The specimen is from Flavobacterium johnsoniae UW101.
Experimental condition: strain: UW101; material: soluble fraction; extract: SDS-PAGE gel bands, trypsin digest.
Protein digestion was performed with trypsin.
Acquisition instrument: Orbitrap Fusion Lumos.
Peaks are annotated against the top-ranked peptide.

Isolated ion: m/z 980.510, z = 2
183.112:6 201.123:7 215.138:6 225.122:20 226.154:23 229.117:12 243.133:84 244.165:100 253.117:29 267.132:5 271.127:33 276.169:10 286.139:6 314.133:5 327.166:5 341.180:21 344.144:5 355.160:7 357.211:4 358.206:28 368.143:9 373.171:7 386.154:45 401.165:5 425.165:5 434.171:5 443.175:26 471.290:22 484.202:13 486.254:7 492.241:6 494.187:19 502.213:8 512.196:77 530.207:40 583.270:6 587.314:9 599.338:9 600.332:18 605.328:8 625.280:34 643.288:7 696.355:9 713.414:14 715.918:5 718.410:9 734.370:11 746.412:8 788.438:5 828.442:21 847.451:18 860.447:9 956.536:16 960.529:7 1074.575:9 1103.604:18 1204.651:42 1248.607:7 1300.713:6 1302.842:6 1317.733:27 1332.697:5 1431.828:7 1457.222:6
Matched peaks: int. SI-H2O 183.112, int. SI 201.123, int. LT 215.138, y2-H2O 226.154, int. LD 229.117, a2 243.133, y2 244.165, b2-H2O 253.117, b2 271.127, int. FK 276.169, int. LDG 286.139, y3-NH3 341.180, int. KDI 357.211, y3 358.206, b3-H2O 368.143, int. LDGS 373.171, b3 386.154, b4-H2O 425.165, b4 443.175, y4 471.290, int. KDIE 486.254, int. TFKD 492.241, a5 502.213, b5-H2O 512.196, b5 530.207, y5 600.332, b6-H2O 625.280, b6 643.288, y6 713.414, y12++ 715.918, y7 828.442, y8 956.536, y9 1103.604, y10 1204.651, y11-NH3 1300.713, y11 1317.733
Possible identities:
1. (ac)-DLDGSILTFKDIELNPK - highly likely
Theoretical neutral mass: 1959.0201 Da
Share of listed intensity explained: 78%
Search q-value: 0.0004
Order taken from the database: D1-L2, P16-K17